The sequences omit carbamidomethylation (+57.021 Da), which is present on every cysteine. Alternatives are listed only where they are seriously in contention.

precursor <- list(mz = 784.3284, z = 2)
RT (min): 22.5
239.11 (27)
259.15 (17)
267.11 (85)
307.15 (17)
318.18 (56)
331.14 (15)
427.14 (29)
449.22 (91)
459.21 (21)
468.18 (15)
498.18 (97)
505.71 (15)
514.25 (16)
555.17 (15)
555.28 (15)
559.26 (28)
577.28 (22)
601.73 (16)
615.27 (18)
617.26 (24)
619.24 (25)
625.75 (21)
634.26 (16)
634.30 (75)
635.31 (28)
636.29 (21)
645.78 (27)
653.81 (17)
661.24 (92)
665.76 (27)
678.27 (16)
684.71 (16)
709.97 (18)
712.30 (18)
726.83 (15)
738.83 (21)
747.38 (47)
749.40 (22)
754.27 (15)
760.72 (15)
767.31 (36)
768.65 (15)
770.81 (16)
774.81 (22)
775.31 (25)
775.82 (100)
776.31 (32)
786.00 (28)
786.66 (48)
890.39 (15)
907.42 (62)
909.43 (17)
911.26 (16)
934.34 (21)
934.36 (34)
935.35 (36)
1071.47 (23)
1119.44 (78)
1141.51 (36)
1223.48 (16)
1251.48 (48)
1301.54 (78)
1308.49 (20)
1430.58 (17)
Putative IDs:
#1 HECAYCLGQMGNK, probability 99%
Mass error: +2.9 ppm
Intensity explained: 55%
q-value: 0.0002
Measured neutral mass: 1566.642 Da
Order taken from the database: G11-K13
Peak labels:
ion	m/z
p-NH3++	775.82
b4	498.18
b5	661.24
y4	449.22
b2	267.11
y11	1301.54
b9	1119.44
y6	634.30
y8	907.42
y3	318.18
y7	747.38
y10	1141.51
b7	934.36
b3	427.14
a2	239.11
p-H2O++	775.31
y5	577.28
int(CLGQ)	459.21
y12	1430.58
int(CAYC)	555.17
y8-NH3	890.39
int(CLG)	331.14

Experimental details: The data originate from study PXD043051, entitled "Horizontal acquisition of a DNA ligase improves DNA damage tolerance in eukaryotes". The sample derives from Adineta vaga. Recorded for this sample: material: whole animal soluble protein extract. Digested with trypsin. The mass spectrometer was timsTOF Pro.